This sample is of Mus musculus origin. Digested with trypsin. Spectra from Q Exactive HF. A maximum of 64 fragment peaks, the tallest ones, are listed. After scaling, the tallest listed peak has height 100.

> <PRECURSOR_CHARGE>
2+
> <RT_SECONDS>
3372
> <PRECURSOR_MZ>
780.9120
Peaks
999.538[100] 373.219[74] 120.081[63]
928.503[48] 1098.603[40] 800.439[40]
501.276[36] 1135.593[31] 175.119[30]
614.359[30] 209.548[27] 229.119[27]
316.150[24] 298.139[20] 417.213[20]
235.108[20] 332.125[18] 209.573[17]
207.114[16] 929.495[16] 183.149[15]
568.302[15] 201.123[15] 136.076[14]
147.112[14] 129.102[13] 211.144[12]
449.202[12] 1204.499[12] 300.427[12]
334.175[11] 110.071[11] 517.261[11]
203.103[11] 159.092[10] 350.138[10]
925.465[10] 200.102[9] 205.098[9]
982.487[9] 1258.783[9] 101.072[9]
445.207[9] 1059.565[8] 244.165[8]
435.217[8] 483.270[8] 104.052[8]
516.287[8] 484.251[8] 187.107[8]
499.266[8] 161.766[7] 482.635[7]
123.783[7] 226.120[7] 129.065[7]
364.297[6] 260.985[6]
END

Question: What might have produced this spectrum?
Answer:
1. LDSFVAQWLQPTR, almost certain, 99%

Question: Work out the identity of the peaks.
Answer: 101.072 -> immonium Q; 120.081 -> immonium F; 159.092 -> immonium W; 175.119 -> y1; 200.102 -> int AQ; 201.123 -> a2; 207.114 -> int SF-CO; 226.120 -> int QP; 229.119 -> b2; 235.108 -> int SF; 298.139 -> b3-H2O; 316.150 -> b3; 334.175 -> int SFV; 373.219 -> y3; 445.207 -> b4-H2O; 449.202 -> int DSFV; 483.270 -> y4-H2O; 484.251 -> y4-NH3; 499.266 -> int AQWL; 501.276 -> y4; 614.359 -> y5; 800.439 -> y6; 928.503 -> y7; 999.538 -> y8; 1098.603 -> y9

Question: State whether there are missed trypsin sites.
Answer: Count: 0.

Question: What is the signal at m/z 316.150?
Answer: Ion b3 is the peak at m/z 316.150: the first 3 residues (LDS), charge 1+.

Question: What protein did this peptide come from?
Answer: 2'-5'-oligoadenylate synthase-like protein 1 (Oasl1, Q8VI94), residues 15 to 27.